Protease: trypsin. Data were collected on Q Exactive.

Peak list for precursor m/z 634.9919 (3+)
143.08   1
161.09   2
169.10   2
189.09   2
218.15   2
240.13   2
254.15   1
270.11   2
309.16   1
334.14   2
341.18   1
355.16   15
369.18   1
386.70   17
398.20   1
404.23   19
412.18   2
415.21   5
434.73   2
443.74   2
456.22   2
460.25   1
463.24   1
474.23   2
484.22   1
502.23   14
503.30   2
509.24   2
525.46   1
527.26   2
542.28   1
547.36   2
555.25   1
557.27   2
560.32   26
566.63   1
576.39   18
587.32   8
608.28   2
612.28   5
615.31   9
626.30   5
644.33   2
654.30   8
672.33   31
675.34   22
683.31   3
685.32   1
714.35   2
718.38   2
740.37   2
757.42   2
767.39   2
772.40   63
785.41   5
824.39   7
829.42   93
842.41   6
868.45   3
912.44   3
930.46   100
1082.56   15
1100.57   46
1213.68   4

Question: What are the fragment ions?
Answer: 143.08 -> AA internal, 161.09 -> a2, 169.10 -> PA internal, 189.09 -> b2, 218.15 -> y2, 240.13 -> PAA internal, 270.11 -> GPD internal, 334.14 -> ADF internal, 341.18 -> TPAA internal, 355.16 -> PAAD internal, 369.18 -> PDGV internal, 386.70 -> y7^2, 404.23 -> y3, 415.21 -> y8^2, 502.23 -> PAADF internal, 503.30 -> y4, 555.25 -> PDGVW internal, 560.32 -> y5, 615.31 -> PAADFL internal, 675.34 -> y6, 772.40 -> y7, 829.42 -> y8, 842.41 -> b9-H2O, 930.46 -> y9, 1082.56 -> y11-H2O, 1100.57 -> y11

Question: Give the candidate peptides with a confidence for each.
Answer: STPAADFLGLTGPDGVWAK
Match probability: 0.99

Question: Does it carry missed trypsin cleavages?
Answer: No missed sites.

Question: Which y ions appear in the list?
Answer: y2, y3, y4, y5, y6, y7, y8, y9 and y11.